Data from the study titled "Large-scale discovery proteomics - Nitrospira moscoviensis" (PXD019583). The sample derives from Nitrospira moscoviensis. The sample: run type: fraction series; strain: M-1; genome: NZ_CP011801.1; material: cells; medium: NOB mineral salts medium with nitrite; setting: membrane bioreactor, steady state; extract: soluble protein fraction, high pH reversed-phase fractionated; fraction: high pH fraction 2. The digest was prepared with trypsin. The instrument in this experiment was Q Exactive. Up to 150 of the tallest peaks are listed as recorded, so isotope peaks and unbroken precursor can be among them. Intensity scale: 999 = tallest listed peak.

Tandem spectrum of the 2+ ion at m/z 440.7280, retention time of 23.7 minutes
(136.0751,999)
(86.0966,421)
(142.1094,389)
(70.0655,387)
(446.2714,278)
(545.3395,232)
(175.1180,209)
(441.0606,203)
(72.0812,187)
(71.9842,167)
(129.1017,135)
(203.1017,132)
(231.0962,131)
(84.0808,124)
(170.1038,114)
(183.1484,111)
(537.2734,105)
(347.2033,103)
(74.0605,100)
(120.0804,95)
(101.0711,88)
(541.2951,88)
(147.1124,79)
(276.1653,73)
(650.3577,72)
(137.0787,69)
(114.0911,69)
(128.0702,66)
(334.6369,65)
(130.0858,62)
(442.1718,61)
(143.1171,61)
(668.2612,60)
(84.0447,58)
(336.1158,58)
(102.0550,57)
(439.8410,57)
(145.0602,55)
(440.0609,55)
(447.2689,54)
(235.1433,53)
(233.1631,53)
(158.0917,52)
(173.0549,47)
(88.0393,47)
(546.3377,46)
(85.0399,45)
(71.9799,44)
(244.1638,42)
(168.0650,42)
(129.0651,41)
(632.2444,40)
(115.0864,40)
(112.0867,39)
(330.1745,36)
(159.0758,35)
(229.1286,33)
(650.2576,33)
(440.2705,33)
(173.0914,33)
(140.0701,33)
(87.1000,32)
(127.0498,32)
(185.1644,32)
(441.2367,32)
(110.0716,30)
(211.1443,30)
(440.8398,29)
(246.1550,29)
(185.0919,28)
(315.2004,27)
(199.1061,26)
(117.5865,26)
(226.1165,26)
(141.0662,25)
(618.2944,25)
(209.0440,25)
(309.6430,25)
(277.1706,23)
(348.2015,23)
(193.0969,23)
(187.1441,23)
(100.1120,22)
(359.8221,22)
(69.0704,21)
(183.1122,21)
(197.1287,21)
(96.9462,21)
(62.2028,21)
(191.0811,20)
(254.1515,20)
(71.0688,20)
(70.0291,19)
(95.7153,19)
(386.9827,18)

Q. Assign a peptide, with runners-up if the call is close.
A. DGYVVTAR (99%)

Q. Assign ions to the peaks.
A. 175.1180 y1, 246.1550 y2, 347.2033 y3, 446.2714 y4, 545.3395 y5, 173.0549 b2, 336.1158 b3, 158.0917 y1-17, 229.1286 y2-17, 330.1745 y3-17, 88.0393 a1, 145.0602 a2, 72.0812 Imm-V, 74.0605 Imm-T, 112.0867 Imm-R-17, 136.0751 Imm-Y, 137.0787 Imm-Y 13C, 546.3377 y5 13C